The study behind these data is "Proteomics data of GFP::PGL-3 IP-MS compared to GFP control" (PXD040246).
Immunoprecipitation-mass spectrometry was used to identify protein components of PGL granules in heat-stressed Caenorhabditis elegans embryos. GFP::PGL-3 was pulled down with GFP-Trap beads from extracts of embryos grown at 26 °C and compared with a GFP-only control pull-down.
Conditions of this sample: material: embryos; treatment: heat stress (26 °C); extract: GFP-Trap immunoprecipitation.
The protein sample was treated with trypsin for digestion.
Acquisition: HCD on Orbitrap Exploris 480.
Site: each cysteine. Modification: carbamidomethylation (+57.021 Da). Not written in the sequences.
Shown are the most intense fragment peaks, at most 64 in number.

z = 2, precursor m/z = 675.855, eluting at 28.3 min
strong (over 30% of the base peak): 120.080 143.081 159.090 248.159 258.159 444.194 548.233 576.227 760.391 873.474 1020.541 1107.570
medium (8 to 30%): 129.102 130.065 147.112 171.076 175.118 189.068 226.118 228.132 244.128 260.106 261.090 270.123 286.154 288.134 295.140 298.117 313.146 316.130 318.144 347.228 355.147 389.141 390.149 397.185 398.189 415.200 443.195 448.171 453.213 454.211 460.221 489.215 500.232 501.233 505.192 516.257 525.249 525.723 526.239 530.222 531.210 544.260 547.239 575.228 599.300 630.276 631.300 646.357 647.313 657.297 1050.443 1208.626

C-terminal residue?
Lysine, K.

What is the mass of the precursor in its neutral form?
It is 1349.695 Da, since (m/z − 1.00728) × 2 gives that value.

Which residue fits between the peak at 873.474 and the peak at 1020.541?
The peaks are 147.067 apart, matching phenylalanine (F) with residue mass 147.068.

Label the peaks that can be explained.
147.112 y1
248.159 y2
347.228 y3
760.391 y7
873.474 y8
1020.541 y9
1107.570 y10
1208.626 y11
143.081 b2
244.128 b3
129.102 y1-18
226.118 b3-18
313.146 b4-18
460.221 b5-18
120.080 Imm-F

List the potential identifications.
AATSFINNNAVTK
Reliability: 99%

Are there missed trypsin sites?
Missed sites: 0.

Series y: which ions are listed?
y1, y2, y3, y7, y8, y9, y10 and y11.

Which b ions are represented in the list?
b2 and b3.